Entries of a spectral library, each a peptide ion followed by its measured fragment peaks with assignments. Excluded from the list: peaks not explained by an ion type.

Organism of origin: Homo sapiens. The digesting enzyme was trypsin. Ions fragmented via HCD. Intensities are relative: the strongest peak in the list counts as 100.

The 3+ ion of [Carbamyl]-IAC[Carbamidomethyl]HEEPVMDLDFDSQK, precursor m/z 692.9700
* 110.072|23 [H immonium]
* 120.081|26 [F immonium]
* 129.103|36 [a(1)]
* 130.087|12 [y(1)-NH3]
* 147.113|23 [y(1)]
* 169.134|30 [PV-CO internal]
* 197.129|23 [PV internal]
* 201.123|54 [DL-CO internal]
* 216.098|11 [SQ internal]
* 229.118|12 [DL internal]
* 247.075|33 [MD internal]
* 267.109|10 [HE internal]
* 362.205|56 [y(3)]
* 440.679|25 [b(7)++]
* 477.231|49 [y(4)]
* 624.299|78 [y(5)]
* 654.258|11 [b(5)]
* 721.313|22 [y(6)-H2O]
* 739.323|100 [y(6)]
* 783.297|53 [b(6)]
* 852.414|41 [y(7)]
* 967.437|58 [y(8)]
* 979.416|32 [b(8)]
* 1098.474|26 [y(9)]
Confidence in the match: firm, 99%

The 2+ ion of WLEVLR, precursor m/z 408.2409
* 158.092|7 [y(1)-NH3]
* 159.091|47 [W immonium]
* 175.119|39 [y(1)]
* 229.118|3 [EV internal]
* 243.132|5 [LE internal]
* 271.176|14 [y(2)-NH3]
* 272.174|36 [a(2)]
* 288.202|11 [y(2)]
* 342.203|5 [LEV internal]
* 370.243|4 [y(3)-NH3]
* 387.270|35 [y(3)]
* 399.729|4 [prec-NH3++]
* 498.302|33 [y(4)-H2O]
* 516.313|100 [y(4)]
* 629.397|66 [y(5)]
Confidence in the match: firm, 99%